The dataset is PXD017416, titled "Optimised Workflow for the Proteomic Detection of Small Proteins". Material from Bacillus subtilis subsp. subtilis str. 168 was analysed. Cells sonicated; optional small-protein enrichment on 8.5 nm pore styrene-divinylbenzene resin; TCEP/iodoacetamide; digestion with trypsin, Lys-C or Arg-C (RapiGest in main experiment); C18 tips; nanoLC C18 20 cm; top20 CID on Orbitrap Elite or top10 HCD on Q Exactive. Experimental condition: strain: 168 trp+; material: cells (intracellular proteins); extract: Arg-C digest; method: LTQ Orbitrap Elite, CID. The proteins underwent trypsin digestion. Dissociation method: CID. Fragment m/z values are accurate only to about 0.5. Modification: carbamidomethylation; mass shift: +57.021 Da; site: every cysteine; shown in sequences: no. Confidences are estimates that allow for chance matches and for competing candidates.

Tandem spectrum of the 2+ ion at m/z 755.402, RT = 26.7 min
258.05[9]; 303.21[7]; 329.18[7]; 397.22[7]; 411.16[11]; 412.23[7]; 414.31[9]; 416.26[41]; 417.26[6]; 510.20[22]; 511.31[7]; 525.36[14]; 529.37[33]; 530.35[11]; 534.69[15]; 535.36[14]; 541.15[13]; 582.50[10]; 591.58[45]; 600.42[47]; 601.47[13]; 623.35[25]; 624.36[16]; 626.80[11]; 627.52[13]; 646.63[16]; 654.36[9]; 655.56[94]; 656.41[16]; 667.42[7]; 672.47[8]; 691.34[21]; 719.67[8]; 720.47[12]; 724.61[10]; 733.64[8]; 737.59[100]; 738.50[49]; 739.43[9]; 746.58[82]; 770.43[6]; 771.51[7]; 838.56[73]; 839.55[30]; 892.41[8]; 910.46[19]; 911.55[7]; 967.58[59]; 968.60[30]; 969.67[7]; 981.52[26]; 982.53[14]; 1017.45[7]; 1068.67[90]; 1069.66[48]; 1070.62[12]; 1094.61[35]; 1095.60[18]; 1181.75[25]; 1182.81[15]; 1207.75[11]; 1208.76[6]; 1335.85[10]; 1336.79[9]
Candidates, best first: {"AEGALTETHAILQR": 0.99}
Matched intensity: 79%
Bonds covered: 12 of 13
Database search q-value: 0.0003
Protein match: Flagellin (hag, P02968)
Protein positions: 76-89
Precursor neutral mass: 1508.789 Da
Cleavage: one end was not made by the enzyme
Residues whose order the peaks leave open: A1-E2
Matched peaks: b3 258.05, y2 303.21, b4 329.18, a5 414.31, y3 416.26, y3 isotope 417.26, b6-H2O 525.36, y4 529.37, y4 isotope 530.35, y5-H2O or y10-H2O++ 582.50, y10++ 591.58, y5 600.42, y5 isotope 601.47, b7-H2O 654.36, y12++ 655.56, b7 672.47, y6 737.59, y6 isotope 738.50, precursor-H2O++ 746.58, y7 838.56, y7 isotope 839.55, b9-H2O 892.41, b9 910.46, b9 isotope 911.55, y8 967.58, y8 isotope 968.60, b10 981.52, b10 isotope 982.53, y9 1068.67, y9 isotope 1069.66, b11 1094.61, b11 isotope 1095.60, y10 1181.75, y10 isotope 1182.81, b12 1207.75, b12 isotope 1208.76, b13 1335.85, b13 isotope 1336.79